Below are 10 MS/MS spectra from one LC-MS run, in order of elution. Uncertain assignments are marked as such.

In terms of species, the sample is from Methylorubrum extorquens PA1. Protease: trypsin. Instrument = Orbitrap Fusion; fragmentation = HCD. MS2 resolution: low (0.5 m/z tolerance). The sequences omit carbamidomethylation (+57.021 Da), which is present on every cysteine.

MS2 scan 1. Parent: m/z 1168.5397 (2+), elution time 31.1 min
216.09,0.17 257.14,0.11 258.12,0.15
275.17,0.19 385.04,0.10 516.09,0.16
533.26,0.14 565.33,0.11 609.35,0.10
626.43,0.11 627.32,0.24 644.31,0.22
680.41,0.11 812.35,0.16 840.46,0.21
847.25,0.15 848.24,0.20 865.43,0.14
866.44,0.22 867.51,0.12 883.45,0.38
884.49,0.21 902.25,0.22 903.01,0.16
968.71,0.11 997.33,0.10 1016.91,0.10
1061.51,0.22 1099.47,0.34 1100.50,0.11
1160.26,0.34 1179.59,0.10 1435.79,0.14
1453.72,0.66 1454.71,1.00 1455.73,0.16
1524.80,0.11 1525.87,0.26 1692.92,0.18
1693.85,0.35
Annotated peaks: y2 at 275.17 | y8 at 840.46 | y11 at 1099.47 | y15 at 1453.72 | y16 at 1524.80 | y18 at 1692.92 | y18 2+ at 847.25 | y20 2+ at 968.71 | b2 at 216.09 | b6 at 516.09 | b7 at 644.31 | b9 at 812.35 | b10 at 883.45 | y2-H2O at 257.14 | y2-NH3 at 258.12 | b7-NH3 at 627.32 | b10-H2O at 865.43 | b10-NH3 at 866.44 | b10-NH3 iso1 at 867.51 | b10 iso1 at 884.49 | y11 iso1 at 1100.50
Putative IDs:
* NTAGGDQPAAPGTVGAMNAAGHDQK	0.90
Modified residues: none; Molecular formula: C94H150N32O36S; Bonds covered: 9 of 24

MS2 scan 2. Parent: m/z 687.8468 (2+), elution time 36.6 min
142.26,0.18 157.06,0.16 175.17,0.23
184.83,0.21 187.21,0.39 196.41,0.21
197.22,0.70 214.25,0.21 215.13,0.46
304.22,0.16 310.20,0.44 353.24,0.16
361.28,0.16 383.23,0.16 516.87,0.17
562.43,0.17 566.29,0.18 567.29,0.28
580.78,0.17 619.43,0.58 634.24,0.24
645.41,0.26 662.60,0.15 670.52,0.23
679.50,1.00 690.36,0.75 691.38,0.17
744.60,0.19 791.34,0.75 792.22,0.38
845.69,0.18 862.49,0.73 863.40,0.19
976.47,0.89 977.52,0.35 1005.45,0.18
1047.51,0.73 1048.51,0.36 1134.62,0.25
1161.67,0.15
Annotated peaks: y1 at 175.17 | y2 at 304.22 | y4 at 562.43 | y5 at 619.43 | y6 at 690.36 | y7 at 791.34 | y8 at 862.49 | y9 at 976.47 | y10 at 1047.51 | y11 2+ at 580.78 | b2 at 215.13 | y1-H2O at 157.06 | b2-H2O at 197.22 | b3-H2O at 310.20 | b6-H2O at 566.29 | b6-NH3 at 567.29 | a2 at 187.21 | y6 iso1 at 691.38 | y7 iso1 at 792.22 | y8 iso1 at 863.40 | y9 iso1 at 977.52 | y10 iso1 at 1048.51
Putative IDs:
* LTIANATAGEEER	0.99
Modified residues: none; Molecular formula: C56H95N17O23; Bonds covered: 10 of 12

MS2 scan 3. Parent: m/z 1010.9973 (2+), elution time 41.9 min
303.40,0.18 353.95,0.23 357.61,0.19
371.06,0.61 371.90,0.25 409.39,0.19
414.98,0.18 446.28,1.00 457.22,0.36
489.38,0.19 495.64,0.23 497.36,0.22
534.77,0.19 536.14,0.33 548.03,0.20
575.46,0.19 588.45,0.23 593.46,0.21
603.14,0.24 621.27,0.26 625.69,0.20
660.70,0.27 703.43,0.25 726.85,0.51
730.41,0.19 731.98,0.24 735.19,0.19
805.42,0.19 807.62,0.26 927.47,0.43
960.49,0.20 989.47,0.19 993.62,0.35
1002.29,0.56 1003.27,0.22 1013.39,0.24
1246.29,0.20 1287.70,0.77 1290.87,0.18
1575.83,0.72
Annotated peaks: y4 at 446.28 | y7 at 703.43 | b7 at 807.62 | b15 at 1575.83 | p-H2O 2+ at 1002.29
Putative IDs:
* YREVMGATNPAQAADGTIR	0.90
Modified residues: none; Molecular formula: C84H137N27O29S; Bonds covered: 3 of 18

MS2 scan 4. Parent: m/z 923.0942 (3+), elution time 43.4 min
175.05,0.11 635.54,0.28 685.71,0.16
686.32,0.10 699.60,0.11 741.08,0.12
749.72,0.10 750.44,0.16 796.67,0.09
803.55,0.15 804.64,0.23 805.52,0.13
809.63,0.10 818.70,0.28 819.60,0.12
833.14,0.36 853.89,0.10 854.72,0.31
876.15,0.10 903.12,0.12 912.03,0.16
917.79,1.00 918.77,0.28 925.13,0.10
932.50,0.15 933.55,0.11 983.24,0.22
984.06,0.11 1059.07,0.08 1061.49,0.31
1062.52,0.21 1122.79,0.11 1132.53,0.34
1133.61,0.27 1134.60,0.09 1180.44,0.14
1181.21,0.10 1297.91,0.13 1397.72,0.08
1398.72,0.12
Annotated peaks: y1 at 175.05 | y7 at 803.55 | y8 at 932.50 | y9 at 1061.49 | y10 at 1132.53 | y11 2+ at 635.54 | y12 2+ at 685.71 | y19 2+ at 1122.79 | y20 2+ at 1180.44 | y21 3+ at 833.14 | b12 at 1397.72 | b12 2+ at 699.60 | b13 2+ at 749.72 | b14 2+ at 818.70 | b15 2+ at 853.89 | b17 2+ at 983.24 | b14-H2O 2+ at 809.63 | y8 iso1 at 933.55 | y9 iso1 at 1062.52 | y10 iso1 at 1133.61
Putative IDs:
* AAEHDELRQAFETHAEESANQVER	0.90
Modified residues: none; Molecular formula: C114H175N37O44; Bonds covered: 10 of 23

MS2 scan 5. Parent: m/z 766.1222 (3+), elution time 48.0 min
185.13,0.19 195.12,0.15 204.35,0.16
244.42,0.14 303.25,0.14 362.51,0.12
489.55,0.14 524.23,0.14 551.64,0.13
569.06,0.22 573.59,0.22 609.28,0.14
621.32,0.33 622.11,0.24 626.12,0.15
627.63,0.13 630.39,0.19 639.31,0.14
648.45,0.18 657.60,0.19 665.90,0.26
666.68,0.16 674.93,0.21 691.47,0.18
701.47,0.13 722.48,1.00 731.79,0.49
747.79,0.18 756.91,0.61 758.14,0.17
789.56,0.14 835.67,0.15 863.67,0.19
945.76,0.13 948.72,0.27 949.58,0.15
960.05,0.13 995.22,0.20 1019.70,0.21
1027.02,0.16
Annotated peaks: y7 at 722.48 | y8 at 835.67 | y9 at 948.72 | y10 at 1019.70 | y18 2+ at 960.05 | y19 2+ at 995.22 | b2 at 195.12 | b8 at 863.67 | b13 2+ at 674.93 | b14 2+ at 731.79 | y9 iso1 at 949.58
Putative IDs:
* GHIAKQDIVITTALIPGRPAPK	0.90
Modified residues: none; Molecular formula: C104H178N30O28; Bonds covered: 8 of 21

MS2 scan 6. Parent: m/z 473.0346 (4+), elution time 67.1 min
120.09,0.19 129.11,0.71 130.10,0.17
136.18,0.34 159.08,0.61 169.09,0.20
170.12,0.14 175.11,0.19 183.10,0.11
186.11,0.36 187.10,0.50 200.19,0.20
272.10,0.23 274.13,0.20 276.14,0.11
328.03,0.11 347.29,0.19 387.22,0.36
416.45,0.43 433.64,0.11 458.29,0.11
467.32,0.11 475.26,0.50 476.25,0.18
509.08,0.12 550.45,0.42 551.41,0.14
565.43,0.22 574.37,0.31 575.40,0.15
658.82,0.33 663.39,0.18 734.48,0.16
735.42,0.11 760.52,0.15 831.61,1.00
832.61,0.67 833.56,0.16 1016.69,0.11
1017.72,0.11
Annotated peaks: y1 at 175.11 | y2 at 274.13 | y3 at 387.22 | y4 at 550.45 | y4 2+ at 276.14 | y5 at 663.39 | y6 at 734.48 | y7 at 831.61 | y7 2+ at 416.45 | y9 at 1016.69 | y9 2+ at 509.08 | y10 2+ at 565.43 | y11 2+ at 658.82 | b2 at 200.19 | b4 at 475.26 | b5 at 574.37 | b6 at 760.52 | b2-NH3 at 183.10 | b4-NH3 at 458.29 | imm F at 120.09 | imm Y at 136.18 | imm W at 159.08 | b4 iso1 at 476.25 | y4 iso1 at 551.41 | b5 iso1 at 575.40 | y7 iso1 at 832.61
Putative IDs:
* KAQFVWLGKPAIYLVR	0.99
Modified residues: none; Molecular formula: C93H145N23O19; Bonds covered: 12 of 15

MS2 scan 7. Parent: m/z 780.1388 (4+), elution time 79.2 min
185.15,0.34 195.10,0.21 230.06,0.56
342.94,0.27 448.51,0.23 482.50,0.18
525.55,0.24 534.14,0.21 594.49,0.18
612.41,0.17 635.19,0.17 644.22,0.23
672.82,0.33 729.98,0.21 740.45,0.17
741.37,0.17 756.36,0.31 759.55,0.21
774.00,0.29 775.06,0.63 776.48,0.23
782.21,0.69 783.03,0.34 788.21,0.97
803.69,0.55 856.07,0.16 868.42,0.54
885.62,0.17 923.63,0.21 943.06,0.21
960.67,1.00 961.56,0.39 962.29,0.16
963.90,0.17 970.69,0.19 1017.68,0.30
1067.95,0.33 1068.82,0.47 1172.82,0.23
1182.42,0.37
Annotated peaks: y13 2+ at 729.98 | y14 2+ at 803.69 | y15 2+ at 868.42 | y17 2+ at 960.67 | y19 2+ at 1067.95 | y21 3+ at 788.21 | b2 at 230.06 | b3 at 342.94 | b7 at 756.36
Putative IDs:
* TQLQDAVPMTLGQEFDGFHATIKEDVAR	0.90
Modified residues: none; Molecular formula: C136H213N37O45S; Bonds covered: 8 of 27

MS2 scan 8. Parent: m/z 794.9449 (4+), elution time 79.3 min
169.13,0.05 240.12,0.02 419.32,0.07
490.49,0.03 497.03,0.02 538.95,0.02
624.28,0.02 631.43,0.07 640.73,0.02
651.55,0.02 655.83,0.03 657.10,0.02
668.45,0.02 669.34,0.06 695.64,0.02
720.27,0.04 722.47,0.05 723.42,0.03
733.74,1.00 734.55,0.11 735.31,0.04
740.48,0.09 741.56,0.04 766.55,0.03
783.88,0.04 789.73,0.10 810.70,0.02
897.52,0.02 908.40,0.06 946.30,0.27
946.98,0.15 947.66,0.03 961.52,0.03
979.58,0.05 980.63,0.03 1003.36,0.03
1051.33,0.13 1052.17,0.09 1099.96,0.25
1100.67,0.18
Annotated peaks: y20 2+ at 946.30 | y22 2+ at 1051.33 | y23 2+ at 1099.96 | y23 3+ at 733.74 | b8 at 669.34 | b9 at 740.48 | b11 at 908.40 | b12 at 979.58 | y7-NH3 at 668.45 | b9-H2O at 722.47 | b9-H2O iso1 at 723.42 | b9 iso1 at 741.56 | b12 iso1 at 980.63
Putative IDs:
* TPASGLAAAPAAPPLPGVQAEARPAATGLLLGGGR	0.90
Modified residues: none; Molecular formula: C140H234N42O42; Bonds covered: 6 of 34

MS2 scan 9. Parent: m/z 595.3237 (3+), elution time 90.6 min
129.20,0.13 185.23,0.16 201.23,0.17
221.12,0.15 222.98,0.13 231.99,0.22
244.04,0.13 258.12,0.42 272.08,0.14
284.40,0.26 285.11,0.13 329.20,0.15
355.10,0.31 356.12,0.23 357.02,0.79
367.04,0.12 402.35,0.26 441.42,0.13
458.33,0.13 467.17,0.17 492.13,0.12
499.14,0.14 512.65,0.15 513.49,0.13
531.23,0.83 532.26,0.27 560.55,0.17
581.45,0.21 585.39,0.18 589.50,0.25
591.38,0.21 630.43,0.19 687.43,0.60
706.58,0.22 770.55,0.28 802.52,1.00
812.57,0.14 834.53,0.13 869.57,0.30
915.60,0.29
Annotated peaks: y4 at 402.35 | y5 at 531.23 | y6 at 630.43 | y7 at 687.43 | y8 at 802.52 | y9 at 915.60 | b3 at 258.12 | b8 at 770.55 | b9 at 869.57 | b10 2+ at 492.13 | y9 2+ or a5 at 458.33 | p-H2O 3+ at 589.50 | y5 iso1 at 532.26
Putative IDs:
* SGLVEAVNVLDGVEGIGR	0.99
Modified residues: none; Molecular formula: C76H130N22O27; Bonds covered: 8 of 17

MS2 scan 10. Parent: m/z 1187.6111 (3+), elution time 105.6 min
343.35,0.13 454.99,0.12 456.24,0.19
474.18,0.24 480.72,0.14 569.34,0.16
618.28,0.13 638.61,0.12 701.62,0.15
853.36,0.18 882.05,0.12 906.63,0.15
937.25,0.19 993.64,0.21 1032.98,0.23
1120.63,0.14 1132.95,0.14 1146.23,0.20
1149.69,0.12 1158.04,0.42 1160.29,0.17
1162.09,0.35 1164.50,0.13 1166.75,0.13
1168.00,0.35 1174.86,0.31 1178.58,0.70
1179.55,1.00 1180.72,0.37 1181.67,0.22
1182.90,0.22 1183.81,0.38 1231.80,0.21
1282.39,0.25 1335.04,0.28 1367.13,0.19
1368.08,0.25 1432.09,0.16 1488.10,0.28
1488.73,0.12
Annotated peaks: y22 2+ at 1158.04 | y26 2+ at 1367.13 | y28 2+ at 1488.10 | b5 at 474.18 | y15-NH3 at 1488.73 | b5-H2O at 456.24 | b6-H2O at 569.34
Putative IDs:
* ISADSIIEGLTFDDVLLRPAASSVM[Oxidation]PGEVDIASR	0.45